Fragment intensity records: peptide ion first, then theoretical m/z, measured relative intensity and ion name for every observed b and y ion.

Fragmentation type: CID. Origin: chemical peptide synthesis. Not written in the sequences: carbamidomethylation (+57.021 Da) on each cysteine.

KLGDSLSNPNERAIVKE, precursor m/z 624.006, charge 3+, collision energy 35
188.116(0.02%)[y3²⁺]  207.621(0.10%)[b4²⁺]  242.186(2.30%)[b2]
251.137(0.26%)[b5²⁺]  276.155(10.47%)[y2]  280.176(0.08%)[y5²⁺]
299.208(0.73%)[b3]  351.195(0.53%)[b7²⁺]  358.227(2.25%)[y6²⁺]
375.224(4.70%)[y3]  408.217(0.42%)[b8²⁺]  414.235(8.76%)[b4]
422.748(0.37%)[y7²⁺]  456.743(0.77%)[b9²⁺]  488.308(0.97%)[y4]
501.267(1.57%)[b5]  513.764(0.75%)[b10²⁺]  528.296(7.31%)[y9²⁺]
559.345(2.10%)[y5]  578.286(0.94%)[b11²⁺]  585.317(2.64%)[y10²⁺]
614.351(2.87%)[b6]  628.833(3.13%)[y11²⁺]  656.336(3.04%)[b12²⁺]
691.855(8.78%)[b13²⁺]  701.383(3.12%)[b7]  715.446(2.31%)[y6]
728.891(18.42%)[y13²⁺]  748.397(22.71%)[b14²⁺]  786.405(5.48%)[y14²⁺]
797.931(69.34%)[b15²⁺]  814.916(45.00%)[y15²⁺]  815.426(62.74%)[b8]
844.489(3.39%)[y7]  861.979(51.03%)[b16²⁺]  871.458(100.00%)[y16²⁺]
912.479(0.27%)[b9]  958.532(0.82%)[y8]  1026.521(0.34%)[b10]
1055.584(5.19%)[y9]  1155.564(1.39%)[b11]  1169.627(1.13%)[y10]
1256.659(1.91%)[y11]  1311.665(0.24%)[b12]  1369.743(0.62%)[y12]
1382.702(0.08%)[b13]  1495.786(0.19%)[b14]  1571.802(0.01%)[y14]
1594.855(0.12%)[b15]

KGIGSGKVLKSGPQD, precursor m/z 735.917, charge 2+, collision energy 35
262.103(1.03%)[y2]  299.208(3.79%)[b3]  356.229(3.67%)[b4]
359.156(25.17%)[y3]  364.227(0.35%)[b8²⁺]  416.178(10.03%)[y4]
443.261(4.94%)[b5]  484.816(1.08%)[b10²⁺]  486.280(2.32%)[y9²⁺]
500.283(4.35%)[b6]  503.210(19.31%)[y5]  528.332(1.01%)[b11²⁺]
586.817(8.32%)[y12²⁺]  605.369(7.31%)[b13²⁺]  628.378(18.38%)[b7]
631.305(36.21%)[y6]  643.359(25.63%)[y13²⁺]  669.399(89.16%)[b14²⁺]
671.870(100.00%)[y14²⁺]  727.446(74.80%)[b8]  744.389(22.27%)[y7]
840.530(37.70%)[b9]  843.457(22.42%)[y8]  968.625(44.19%)[b10]
971.552(7.23%)[y9]  1028.573(16.08%)[y10]  1055.657(9.47%)[b11]
1112.679(15.52%)[b12]  1115.605(6.22%)[y11]  1172.627(16.85%)[y12]
1209.731(3.46%)[b13]  1285.711(0.93%)[y13]  1342.733(2.71%)[y14]

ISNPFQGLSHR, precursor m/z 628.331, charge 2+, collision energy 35
175.119(0.08%)[y1]  201.123(1.75%)[b2]  285.161(0.17%)[y5²⁺]
312.178(5.68%)[y2]  315.166(4.17%)[b3]  349.191(0.64%)[y6²⁺]
399.210(29.35%)[y3]  412.219(2.00%)[b4]  422.725(6.23%)[y7²⁺]
471.251(81.35%)[y8²⁺]  512.294(6.42%)[y4]  528.273(100.00%)[y9²⁺]
541.275(2.78%)[b10²⁺]  559.287(3.19%)[b5]  569.315(49.15%)[y5]
571.789(52.20%)[y10²⁺]  687.346(7.09%)[b6]  697.374(25.44%)[y6]
744.367(3.65%)[b7]  844.442(12.84%)[y7]  857.452(9.68%)[b8]
941.495(91.65%)[y8]  944.484(2.61%)[b9]  1055.538(6.92%)[y9]
1081.542(5.73%)[b10]  1142.570(2.67%)[y10]

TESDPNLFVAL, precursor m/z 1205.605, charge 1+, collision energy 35
433.157(0.34%)[b4]  449.276(0.40%)[y4]  530.209(0.21%)[b5]
644.252(2.41%)[b6]  676.403(0.40%)[y6]  757.336(21.57%)[b7]
773.456(29.44%)[y7]  888.483(5.11%)[y8]  904.405(37.40%)[b8]
975.515(8.09%)[y9]  1003.473(100.00%)[b9]  1074.510(63.04%)[b10]

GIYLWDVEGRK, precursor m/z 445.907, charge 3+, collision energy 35
147.113(0.26%)[y1]  171.113(10.01%)[b2]  245.143(0.30%)[y4²⁺]
294.677(2.37%)[y5²⁺]  303.214(0.13%)[y2]  334.176(4.83%)[b3]
352.190(0.81%)[y6²⁺]  360.235(0.51%)[y3]  445.230(0.03%)[y7²⁺]
489.278(0.73%)[y4]  501.772(16.80%)[y8²⁺]  583.304(100.00%)[y9²⁺]
588.346(1.80%)[y5]  595.304(0.26%)[b10²⁺]  633.340(0.17%)[b5]
639.846(0.12%)[y10²⁺]  703.373(0.27%)[y6]  748.366(0.39%)[b6]
847.435(0.02%)[b7]

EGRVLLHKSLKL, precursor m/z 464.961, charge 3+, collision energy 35
132.102(1.94%)[y1]  172.090(0.10%)[b3²⁺]  187.071(0.66%)[b2]
187.144(0.66%)[y3²⁺]  260.197(13.77%)[y2]  278.166(1.42%)[b5²⁺]
294.708(6.22%)[y5²⁺]  334.708(3.01%)[b6²⁺]  343.172(2.95%)[b3]
363.237(35.63%)[y6²⁺]  373.281(3.38%)[y3]  403.238(36.43%)[b7²⁺]
419.779(6.86%)[y7²⁺]  442.241(8.64%)[b4]  460.313(5.29%)[y4]
467.285(1.72%)[b8²⁺]  476.321(1.67%)[y8²⁺]  510.801(7.89%)[b9²⁺]
525.855(1.16%)[y9²⁺]  555.325(14.39%)[b5]  567.343(47.05%)[b10²⁺]
588.408(47.89%)[y5]  631.391(81.17%)[b11²⁺]  632.417(100.00%)[y11²⁺]
668.409(40.62%)[b6]  725.467(10.54%)[y6]  805.468(15.10%)[b7]
838.551(0.81%)[y7]  933.563(3.68%)[b8]  1020.595(0.83%)[b9]
1133.679(0.76%)[b10]